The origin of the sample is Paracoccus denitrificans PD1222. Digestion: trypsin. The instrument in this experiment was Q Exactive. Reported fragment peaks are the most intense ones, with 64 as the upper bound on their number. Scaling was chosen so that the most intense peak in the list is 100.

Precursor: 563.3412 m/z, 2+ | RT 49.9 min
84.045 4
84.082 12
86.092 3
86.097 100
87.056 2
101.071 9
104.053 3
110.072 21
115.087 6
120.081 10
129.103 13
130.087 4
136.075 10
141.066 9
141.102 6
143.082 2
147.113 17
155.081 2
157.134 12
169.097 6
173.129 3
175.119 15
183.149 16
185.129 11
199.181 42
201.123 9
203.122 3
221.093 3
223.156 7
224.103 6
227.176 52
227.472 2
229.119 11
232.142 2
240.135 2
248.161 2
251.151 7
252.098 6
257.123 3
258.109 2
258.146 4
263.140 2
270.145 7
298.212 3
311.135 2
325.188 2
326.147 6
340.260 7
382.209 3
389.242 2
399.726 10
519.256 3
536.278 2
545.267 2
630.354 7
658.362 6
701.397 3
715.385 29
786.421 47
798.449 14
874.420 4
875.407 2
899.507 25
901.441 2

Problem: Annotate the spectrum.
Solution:
y(1) +R 175.119
y(2) +G 232.142
y(7) 658.362
y(8) +G 715.385
y(9) +A 786.421
y(10) +I 899.507
b(2) +IL 227.176
b(3) +I 340.260
a(2) 199.181
internal IA-CO 157.134
internal IA 185.129
internal GAQ 257.123
internal LIA 298.212
imm. Q-NH3 84.045
imm. L/I 86.097
imm. Q 101.071

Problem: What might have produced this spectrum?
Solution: ILIAGGAQGIGR
How sure: confident, 99%

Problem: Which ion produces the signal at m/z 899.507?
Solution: The identity of the m/z 899.507 peak is y(10): the last 10 residues (IAGGAQGIGR), charge 1+.

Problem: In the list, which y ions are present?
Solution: y1, y2, y7, y8, y9 and y10.